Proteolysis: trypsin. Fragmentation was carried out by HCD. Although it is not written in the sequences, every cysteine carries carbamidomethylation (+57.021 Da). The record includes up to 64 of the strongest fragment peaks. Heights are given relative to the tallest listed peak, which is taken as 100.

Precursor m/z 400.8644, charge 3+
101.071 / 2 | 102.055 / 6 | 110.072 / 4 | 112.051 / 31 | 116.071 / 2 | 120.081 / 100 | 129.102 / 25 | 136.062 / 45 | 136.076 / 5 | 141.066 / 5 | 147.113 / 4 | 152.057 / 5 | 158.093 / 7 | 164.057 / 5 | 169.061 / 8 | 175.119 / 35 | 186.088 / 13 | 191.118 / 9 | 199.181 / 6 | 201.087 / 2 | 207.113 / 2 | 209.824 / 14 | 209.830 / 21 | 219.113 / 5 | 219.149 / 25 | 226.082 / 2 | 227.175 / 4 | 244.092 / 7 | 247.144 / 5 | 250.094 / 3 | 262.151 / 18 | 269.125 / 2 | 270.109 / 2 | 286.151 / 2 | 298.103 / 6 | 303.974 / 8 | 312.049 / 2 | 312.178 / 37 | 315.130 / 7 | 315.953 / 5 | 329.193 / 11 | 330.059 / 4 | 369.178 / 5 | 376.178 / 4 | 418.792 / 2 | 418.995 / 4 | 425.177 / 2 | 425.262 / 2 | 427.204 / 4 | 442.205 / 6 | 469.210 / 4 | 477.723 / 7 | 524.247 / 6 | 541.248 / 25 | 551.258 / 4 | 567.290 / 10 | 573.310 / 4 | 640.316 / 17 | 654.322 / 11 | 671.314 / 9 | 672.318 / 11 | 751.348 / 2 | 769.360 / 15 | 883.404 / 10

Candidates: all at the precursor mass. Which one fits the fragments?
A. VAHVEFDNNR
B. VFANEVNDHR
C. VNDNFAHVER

Candidate B, VFANEVNDHR. b and y ion matches: 2 for A, 11 for B and 2 for C.

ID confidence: 99%
What each peak is:
* 120.081 = Imm-F
* 312.178 = y2
* 175.119 = y1
* 541.248 = y4
* 219.149 = a2
* 640.316 = y5
* 769.360 = y6
* 186.088 = int(AN)
* 883.404 = y7
* 191.118 = int(FA-CO)
* 244.092 = int(NE)
* 315.130 = int(ANE)
* 477.723 = y8++
* 158.093 = y1-NH3
* 102.055 = Imm-E
* 442.205 = y7++
* 219.113 = int(FA)
* 247.144 = b2
* 110.072 = Imm-H
* 427.204 = y3
* 469.210 = y8-NH3++
* 551.258 = y9++
* 376.178 = y6-H2O++
* 751.348 = y6-H2O
* 226.082 = int(NE-H2O)